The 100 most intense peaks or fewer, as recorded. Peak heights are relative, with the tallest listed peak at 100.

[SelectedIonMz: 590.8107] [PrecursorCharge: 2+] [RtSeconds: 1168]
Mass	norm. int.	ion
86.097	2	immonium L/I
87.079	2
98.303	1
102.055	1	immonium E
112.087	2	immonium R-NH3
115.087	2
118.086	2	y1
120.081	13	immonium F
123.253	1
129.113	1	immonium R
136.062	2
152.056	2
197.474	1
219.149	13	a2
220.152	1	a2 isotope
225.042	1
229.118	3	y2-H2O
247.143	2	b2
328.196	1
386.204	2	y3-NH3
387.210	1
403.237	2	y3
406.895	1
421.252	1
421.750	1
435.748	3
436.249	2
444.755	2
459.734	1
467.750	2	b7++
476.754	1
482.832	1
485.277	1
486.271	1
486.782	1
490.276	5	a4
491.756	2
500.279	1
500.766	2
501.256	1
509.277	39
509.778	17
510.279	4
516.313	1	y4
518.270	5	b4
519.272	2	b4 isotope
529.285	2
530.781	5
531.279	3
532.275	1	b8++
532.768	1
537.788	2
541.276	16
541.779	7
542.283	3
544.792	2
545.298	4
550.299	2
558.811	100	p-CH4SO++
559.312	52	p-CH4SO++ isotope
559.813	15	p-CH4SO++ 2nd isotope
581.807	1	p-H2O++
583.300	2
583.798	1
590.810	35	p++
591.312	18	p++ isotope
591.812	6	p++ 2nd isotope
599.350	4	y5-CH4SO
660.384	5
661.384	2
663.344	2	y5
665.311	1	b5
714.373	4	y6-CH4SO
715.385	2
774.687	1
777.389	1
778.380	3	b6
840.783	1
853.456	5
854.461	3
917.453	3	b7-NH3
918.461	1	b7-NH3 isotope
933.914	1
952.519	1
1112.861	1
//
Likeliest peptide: FVRDM[Oxidation]IREV 99%
Mods: oxidation on M5; Molecular formula: C51H85N15O15S; Matched intensity: 65%; Backbone bonds with an ion: 6 of 8; Species: Homo sapiens

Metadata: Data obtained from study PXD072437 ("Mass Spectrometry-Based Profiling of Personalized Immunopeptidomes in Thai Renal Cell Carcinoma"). The sample is from Homo sapiens. Experimental condition: material: kidney tumour tissue; clinical group: renal cell carcinoma; extract: HLA class I immunopeptides (W6/32 immunoprecipitation); fraction: 3. Digestion protocol: none (no protease). Instrument: Q Exactive HF.